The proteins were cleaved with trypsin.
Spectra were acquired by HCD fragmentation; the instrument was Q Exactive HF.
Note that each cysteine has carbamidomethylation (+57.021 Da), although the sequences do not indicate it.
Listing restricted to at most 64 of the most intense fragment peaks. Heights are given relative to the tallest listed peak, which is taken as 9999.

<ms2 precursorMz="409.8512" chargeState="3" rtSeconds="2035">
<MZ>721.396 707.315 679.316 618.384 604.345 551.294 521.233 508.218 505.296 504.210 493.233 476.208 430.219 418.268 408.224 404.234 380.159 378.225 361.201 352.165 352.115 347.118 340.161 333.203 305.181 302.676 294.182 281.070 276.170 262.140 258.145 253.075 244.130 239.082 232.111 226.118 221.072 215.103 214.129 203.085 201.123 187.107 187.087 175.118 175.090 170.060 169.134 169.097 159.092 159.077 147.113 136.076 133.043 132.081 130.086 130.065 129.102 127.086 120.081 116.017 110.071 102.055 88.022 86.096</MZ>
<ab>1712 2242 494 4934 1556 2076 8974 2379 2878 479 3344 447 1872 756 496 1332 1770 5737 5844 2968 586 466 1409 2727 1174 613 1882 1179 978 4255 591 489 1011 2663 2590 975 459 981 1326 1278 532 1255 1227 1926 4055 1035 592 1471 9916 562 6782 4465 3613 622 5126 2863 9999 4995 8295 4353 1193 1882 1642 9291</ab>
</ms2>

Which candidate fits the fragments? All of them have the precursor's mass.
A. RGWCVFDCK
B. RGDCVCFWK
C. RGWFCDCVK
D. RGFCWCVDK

Answer: D
The matched b and y ions number 2 for A, 2 for B, 4 for C and 6 for D.

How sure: very high
Marked peaks: 120.081 imm F; 129.102 y1-18; 130.086 y1-17; 133.043 imm C(cam); 147.113 y1; 159.092 imm W; 214.129 b2; 244.130 y2-18; 262.140 y2; 333.203 a3; 361.201 b3; 493.233 a4; 504.210 b4-17; 521.233 b4; 679.316 a5; 707.315 b5